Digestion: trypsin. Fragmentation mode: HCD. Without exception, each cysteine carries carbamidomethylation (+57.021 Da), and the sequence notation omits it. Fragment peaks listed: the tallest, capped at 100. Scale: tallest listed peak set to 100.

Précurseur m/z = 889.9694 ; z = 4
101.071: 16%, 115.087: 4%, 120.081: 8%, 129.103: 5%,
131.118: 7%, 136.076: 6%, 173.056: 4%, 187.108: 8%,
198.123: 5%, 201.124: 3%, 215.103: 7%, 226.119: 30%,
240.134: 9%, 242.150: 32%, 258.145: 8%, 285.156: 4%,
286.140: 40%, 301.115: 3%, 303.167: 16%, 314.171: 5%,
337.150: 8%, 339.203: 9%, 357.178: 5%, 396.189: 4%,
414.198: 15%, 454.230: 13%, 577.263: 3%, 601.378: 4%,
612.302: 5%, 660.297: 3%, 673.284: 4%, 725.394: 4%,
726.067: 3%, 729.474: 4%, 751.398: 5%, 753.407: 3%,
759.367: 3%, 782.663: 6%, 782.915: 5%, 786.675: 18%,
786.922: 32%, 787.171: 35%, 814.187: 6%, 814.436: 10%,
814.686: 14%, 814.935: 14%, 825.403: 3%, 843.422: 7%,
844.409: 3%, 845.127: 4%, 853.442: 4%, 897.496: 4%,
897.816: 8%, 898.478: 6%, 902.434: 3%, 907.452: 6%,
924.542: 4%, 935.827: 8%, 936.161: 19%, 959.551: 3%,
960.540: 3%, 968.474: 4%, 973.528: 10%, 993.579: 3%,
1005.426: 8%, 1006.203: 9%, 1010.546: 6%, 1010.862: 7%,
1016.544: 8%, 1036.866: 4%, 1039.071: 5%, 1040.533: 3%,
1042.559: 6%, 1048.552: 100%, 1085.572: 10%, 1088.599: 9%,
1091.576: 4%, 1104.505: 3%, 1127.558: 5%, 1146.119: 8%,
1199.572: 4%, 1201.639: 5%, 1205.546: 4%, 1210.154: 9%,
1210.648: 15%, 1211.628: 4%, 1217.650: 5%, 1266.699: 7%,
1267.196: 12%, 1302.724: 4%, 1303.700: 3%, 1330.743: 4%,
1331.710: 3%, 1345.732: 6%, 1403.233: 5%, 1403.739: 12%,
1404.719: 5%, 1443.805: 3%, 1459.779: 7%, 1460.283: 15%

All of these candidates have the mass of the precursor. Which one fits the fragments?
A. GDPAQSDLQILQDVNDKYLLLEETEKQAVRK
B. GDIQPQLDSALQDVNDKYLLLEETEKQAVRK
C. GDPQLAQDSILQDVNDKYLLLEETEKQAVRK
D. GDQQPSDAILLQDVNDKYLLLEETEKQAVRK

B, that is, GDIQPQLDSALQDVNDKYLLLEETEKQAVRK. Compare the matched b and y ions: 15 for A, 24 for B, 15 for C and 16 for D.

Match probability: 0.99
Labelled peaks:
601.378 y5
729.474 y6
959.551 y8
1088.599 y9
1217.650 y10
1330.743 y11
1443.805 y12
924.542 y15++
1039.071 y17++
726.067 y18+++
1146.119 y19++
1210.154 y20++
1266.699 y21++
1345.732 y23++
897.496 y23+++
1403.233 y24++
935.827 y24+++
1459.779 y25++
973.528 y25+++
1048.552 y27+++
173.056 b2
286.140 b3
414.198 b4
1085.572 b29+++
129.103 y1-H2O
1201.639 y20-NH3++
396.189 b4-H2O
258.145 a3
339.203 internal IQP
357.178 internal DIQ
454.230 internal DIQP
612.302 internal PQLDSA
101.071 immonium Q
136.076 immonium Y
936.161 y24+++ iso1
1210.648 y20++ iso1
1267.196 y21++ iso1
1403.739 y24++ iso1
1460.283 y25++ iso1